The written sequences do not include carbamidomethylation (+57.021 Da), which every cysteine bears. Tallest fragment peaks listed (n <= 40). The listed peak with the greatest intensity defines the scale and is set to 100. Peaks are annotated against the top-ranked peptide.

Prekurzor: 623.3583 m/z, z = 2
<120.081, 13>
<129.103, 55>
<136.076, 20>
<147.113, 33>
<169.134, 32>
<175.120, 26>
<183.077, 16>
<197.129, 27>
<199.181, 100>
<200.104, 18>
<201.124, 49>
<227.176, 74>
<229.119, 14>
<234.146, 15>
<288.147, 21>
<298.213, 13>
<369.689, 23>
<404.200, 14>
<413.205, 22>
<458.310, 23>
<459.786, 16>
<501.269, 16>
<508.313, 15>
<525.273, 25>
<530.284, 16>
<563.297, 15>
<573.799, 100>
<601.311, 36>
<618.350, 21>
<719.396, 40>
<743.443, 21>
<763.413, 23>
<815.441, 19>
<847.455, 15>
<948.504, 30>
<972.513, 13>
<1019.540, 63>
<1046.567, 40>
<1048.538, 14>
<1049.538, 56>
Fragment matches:
147.113  y1+ +K
234.146  y2+ +S
618.350  y6+
719.396  y7+ +T
847.455  y8+ +Q
948.504  y9+ +T
1019.540  y10+ +A
227.176  b2+ +LL
298.213  b3+ +A
129.103  y1-H2O+
530.284  y5-NH3+
501.269  y10-H2O++
199.181  a2+
Call: LLATQTAAELSK
Probability correct: 0.99
Lower-ranked matches: none
Chemical formula: C54H96N14O19; Theoretical neutral mass: 1244.6976 Da; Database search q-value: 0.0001; Source protein: Isoform 2 of NADH dehydrogenase [ubiquinone] flavoprotein 3, mitochondrial (NDUFV3, P56181-2); Observed mass: 1244.702 Da

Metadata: Sample from Homo sapiens. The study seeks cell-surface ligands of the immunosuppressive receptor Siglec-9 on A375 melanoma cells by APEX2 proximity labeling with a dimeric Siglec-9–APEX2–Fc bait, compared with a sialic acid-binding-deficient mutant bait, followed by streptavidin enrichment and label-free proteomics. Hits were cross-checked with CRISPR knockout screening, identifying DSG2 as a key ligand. Experimental condition: strain: A375 melanoma cell line; material: cells; extract: streptavidin enrichment of biotinylated proteins. Proteins were cut into peptides with trypsin. MS/MS on Q Exactive, fragmentation by HCD.